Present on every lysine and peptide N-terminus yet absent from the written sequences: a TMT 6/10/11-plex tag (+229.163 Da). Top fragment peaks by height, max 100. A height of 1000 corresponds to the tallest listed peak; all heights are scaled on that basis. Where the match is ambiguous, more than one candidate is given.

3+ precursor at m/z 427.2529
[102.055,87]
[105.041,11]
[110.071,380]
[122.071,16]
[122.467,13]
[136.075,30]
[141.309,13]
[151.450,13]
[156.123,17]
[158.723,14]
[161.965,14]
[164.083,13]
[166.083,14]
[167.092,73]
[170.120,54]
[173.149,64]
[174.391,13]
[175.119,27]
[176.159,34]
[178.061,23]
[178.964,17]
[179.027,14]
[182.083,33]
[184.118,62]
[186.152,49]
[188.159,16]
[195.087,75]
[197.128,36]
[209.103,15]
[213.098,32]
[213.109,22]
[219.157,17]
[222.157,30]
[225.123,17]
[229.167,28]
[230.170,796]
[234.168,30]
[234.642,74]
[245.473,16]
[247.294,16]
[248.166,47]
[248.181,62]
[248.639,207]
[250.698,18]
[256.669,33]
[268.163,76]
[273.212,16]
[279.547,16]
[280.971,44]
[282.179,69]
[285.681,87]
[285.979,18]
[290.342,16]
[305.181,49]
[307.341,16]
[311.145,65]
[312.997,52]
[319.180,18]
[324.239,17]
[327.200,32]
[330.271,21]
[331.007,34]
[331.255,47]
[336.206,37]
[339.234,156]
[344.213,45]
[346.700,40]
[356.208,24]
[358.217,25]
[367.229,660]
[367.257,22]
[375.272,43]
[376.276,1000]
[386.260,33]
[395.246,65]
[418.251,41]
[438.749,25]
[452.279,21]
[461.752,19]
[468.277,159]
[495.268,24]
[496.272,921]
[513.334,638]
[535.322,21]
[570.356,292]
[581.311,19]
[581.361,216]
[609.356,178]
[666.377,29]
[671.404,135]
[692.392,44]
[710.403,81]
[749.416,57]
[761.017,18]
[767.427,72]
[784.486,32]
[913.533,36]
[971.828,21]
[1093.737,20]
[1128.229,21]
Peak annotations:
mz,ion
376.276,y1
513.334,y2
570.356,y3
285.681,y3++
671.404,y4
336.206,y4++
784.486,y5
913.533,y6
367.229,b1
184.118,b1++
496.272,b2
248.639,b2++
609.356,b3
305.181,b3++
710.403,b4
767.427,b5
327.200,y4-H2O++
692.392,b4-H2O
346.700,b4-H2O++
749.416,b5-H2O
339.234,a1
468.277,a2
581.361,a3
167.092,int GH-CO
195.087,int GH
102.055,E immonium
110.071,H immonium
230.170,cleaved tag
Sequence: HELTGHK (0.90)
Mass error: -6.4 ppm; Protein: 5'-AMP-activated protein kinase catalytic subunit alpha-1 (PRKAA1, A0A8C0M4B9); Residues: 208-214; Species: Canis lupus; Measured neutral mass: 1278.737 Da

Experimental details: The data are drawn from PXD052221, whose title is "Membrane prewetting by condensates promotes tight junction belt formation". Sample from Canis lupus familiaris. APEX2 biotin-phenol labelling, SP3 digestion with trypsin, TMT10plex labelling, high-pH fractionation into 6 fractions, nanoLC on Orbitrap Fusion Lumos, data-dependent acquisition. Experimental condition: strain: MDCK-II. Protein cleavage by trypsin. The instrument was Orbitrap Fusion Lumos.